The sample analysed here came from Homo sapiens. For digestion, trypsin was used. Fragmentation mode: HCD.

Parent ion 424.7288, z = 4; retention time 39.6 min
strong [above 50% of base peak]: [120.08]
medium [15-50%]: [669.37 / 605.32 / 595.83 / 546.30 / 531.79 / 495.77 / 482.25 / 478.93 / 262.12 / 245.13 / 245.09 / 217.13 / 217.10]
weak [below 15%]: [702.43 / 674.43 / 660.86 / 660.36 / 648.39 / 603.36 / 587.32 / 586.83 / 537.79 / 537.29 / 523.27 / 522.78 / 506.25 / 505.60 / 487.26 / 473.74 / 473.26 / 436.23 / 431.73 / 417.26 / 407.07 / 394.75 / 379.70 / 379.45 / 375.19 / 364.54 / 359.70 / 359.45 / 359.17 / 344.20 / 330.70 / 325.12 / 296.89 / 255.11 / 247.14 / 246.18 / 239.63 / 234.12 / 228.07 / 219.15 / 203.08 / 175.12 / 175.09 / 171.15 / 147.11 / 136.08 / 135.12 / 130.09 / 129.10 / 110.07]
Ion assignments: 120.08 [imm(F)]; 129.10 [y1-H2O]; 130.09 [y1-NH3]; 147.11 [y1]; 217.13 [int(PF-CO)]; 219.15 [int(FV-CO)]; 234.12 [a2]; 245.09 [b2-NH3]; 245.13 [int(PF)]; 247.14 [int(FV)]; 262.12 [b2]; 344.20 [int(PFV)]; 359.17 [b3]; 359.45 [y12^4]; 359.70 [y12^4 isotope]; 364.54 [y9^3]; 394.75 [y6^2]; 417.26 [y3]; 478.93 [y12^3]; 487.26 [y8-NH3^2]; 495.77 [y8^2]; 537.29 [y9-H2O^2]; 537.79 [y9-NH3^2]; 546.30 [y9^2]; 586.83 [y10-H2O^2]; 587.32 [y10-NH3^2]; 595.83 [y10^2]; 660.36 [y11-H2O^2]; 669.37 [y11^2]
Leading candidate: FNPFVTSDRSKNRK [99%]
Mods: none
Elemental formula: C74H118N24O22
Calculated mass: 1694.8853 Da
Neutral mass: 1694.886 Da
Order not shown by the fragments: F1-N2, S7-D8, R9-K11, N12-R13